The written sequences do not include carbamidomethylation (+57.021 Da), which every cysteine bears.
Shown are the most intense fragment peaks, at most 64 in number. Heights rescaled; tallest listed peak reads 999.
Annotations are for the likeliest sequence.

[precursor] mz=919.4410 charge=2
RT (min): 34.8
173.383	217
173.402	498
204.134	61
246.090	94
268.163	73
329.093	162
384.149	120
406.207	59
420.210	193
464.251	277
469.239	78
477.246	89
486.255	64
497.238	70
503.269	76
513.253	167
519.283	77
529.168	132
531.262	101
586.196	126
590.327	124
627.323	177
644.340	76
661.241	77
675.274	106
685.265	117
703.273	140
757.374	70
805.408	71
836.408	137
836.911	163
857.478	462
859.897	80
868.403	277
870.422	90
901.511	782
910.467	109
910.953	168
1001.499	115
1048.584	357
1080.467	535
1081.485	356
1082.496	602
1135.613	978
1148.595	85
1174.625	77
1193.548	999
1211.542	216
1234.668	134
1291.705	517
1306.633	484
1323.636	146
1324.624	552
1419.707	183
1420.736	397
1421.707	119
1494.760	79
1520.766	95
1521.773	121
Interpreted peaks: y4 at 406.207, y5 at 477.246, y6 at 590.327, y9 at 901.511, y10 at 1048.584, y11 at 1135.613, y12 at 1234.668, y13 at 1291.705, y14 at 1420.736, b7 at 703.273, b3-H2O at 329.093, b5-H2O at 529.168, b6-H2O at 586.196, b7-H2O at 685.265, a7 at 675.274
Proposed sequence: ECGAEGVSFPTIIASGSR (prob. 99%)
Mods: only the fixed ones | Calculated mass: 1836.8676 Da | Mass error: -0.1 ppm | Bonds covered: 9 of 17 | Observed mass: 1836.867 Da | Order not fixed by the main ion series: E1-A4, P10-I12, S15-R18

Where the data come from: In terms of species, the sample is from Ferrimicrobium acidiphilum DSM 19497. The proteins had been digested by trypsin. Tandem mass spectra were obtained on Orbitrap Fusion by means of HCD fragmentation.